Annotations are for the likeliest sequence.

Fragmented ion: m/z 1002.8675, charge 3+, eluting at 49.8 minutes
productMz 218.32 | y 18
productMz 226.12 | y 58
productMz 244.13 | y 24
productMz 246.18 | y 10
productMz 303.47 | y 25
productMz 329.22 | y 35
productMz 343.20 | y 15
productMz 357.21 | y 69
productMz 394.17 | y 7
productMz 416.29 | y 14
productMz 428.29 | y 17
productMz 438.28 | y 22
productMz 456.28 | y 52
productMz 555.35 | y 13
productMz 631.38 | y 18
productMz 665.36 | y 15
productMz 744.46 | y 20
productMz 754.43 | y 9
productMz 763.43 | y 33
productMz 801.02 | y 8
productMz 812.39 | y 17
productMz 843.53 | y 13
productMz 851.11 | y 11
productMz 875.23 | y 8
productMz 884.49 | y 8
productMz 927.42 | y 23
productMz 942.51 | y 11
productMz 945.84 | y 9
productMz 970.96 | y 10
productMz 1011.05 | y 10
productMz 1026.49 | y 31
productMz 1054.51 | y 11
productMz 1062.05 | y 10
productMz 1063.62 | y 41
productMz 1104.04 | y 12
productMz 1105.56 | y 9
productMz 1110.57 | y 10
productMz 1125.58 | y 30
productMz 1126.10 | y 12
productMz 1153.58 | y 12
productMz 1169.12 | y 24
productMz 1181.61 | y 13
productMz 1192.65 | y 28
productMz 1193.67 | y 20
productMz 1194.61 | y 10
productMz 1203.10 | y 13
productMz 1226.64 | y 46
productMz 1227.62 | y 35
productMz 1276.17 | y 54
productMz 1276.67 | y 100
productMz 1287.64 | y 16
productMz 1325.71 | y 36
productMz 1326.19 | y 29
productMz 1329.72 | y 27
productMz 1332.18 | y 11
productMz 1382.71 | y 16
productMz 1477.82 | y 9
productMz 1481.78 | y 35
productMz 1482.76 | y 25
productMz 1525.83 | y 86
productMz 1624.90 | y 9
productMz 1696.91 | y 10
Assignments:
y2 +VK: 246.18
y4 +AV: 416.29
y6 +SQ: 631.38
y7 +L: 744.46
y8 +V: 843.53
y10 +GY: 1063.62
y11 +E: 1192.65
y12 +H: 1329.72
y12²⁺: 665.36
y14 +PV: 1525.83
y14²⁺: 763.43
y15 +V: 1624.90
y18²⁺ +TSA: 942.51
y19²⁺ +H: 1011.05
y22²⁺ +GAT: 1125.58
y23²⁺ +S: 1169.12
y24²⁺ +D: 1226.64
y25²⁺ +V: 1276.17
y26²⁺ +V: 1325.71
b3 +ATA: 244.13
b4 +L: 357.21
b5 +V: 456.28
b6 +V: 555.35
b15: 1382.71
b16 +V: 1481.78
y14-H2O²⁺: 754.43
b3-H2O: 226.12
b5-H2O: 438.28
b12-H2O: 1105.56
b26-NH3²⁺: 1287.64
a4: 329.22
a5: 428.29
y25²⁺+i: 1276.67
Top candidate: ATALVVDSGATHTSAVPVHEGYVLSQAVVK
Probability correct: 0.99
Precursor error: -0.5 ppm | Bond coverage: 18 of 29 | From protein: Brahma associated protein 55kD (Bap55, Q7K012) | Residues: 170-199 | Measured neutral mass: 3005.581 Da | Residues whose order the peaks leave open: A1-A3, G9-T11, T13-A15, P17-V18, G21-Y22, S25-Q26, A27-V28, V29-K30

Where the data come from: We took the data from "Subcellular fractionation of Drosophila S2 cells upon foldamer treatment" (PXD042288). The origin of the sample is Drosophila melanogaster. Experimental condition: material: cultured cells; medium: Schneider's Drosophila medium; time: 48 h. The proteins had been digested by trypsin. Acquisition: HCD on Q Exactive HF.